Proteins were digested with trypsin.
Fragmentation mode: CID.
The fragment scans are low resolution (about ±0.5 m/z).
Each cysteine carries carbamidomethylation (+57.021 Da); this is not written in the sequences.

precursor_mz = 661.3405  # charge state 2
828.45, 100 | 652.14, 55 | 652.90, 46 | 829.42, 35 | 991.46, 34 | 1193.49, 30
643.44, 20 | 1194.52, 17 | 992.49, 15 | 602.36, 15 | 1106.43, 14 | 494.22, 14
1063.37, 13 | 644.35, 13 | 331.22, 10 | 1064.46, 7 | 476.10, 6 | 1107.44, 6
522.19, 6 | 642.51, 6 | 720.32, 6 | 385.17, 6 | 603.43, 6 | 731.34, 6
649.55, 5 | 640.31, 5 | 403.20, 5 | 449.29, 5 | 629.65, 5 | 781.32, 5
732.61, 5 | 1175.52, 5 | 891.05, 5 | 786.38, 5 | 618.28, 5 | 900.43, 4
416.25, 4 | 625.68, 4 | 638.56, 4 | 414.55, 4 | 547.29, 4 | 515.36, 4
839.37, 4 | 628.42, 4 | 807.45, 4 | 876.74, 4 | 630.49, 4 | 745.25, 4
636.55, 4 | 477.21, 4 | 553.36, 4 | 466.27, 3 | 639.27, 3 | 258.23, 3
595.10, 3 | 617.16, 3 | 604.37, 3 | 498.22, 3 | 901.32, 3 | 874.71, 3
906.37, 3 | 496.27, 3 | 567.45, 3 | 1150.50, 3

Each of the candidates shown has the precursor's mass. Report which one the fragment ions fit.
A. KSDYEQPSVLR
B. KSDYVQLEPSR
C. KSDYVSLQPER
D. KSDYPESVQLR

The peptide is KSDYPESVQLR (D). Matched b and y ions stand at 9 for A, 9 for B, 10 for C and 16 for D.

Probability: 99%
Marked peaks: 331.22 is b3, 416.25 is y3, 466.27 is a4, 476.10 is b4-H2O, 494.22 is b4, 498.22 is y4-NH3, 515.36 is y4, 602.36 is y5, 603.43 is y5 isotope, 652.14 is p-H2O^2, 720.32 is b6, 731.34 is y6, 807.45 is b7, 828.45 is y7, 829.42 is y7 isotope, 906.37 is b8, 991.46 is y8, 992.49 is y8 isotope, 1106.43 is y9, 1107.44 is y9 isotope, 1175.52 is y10-H2O, 1193.49 is y10, 1194.52 is y10 isotope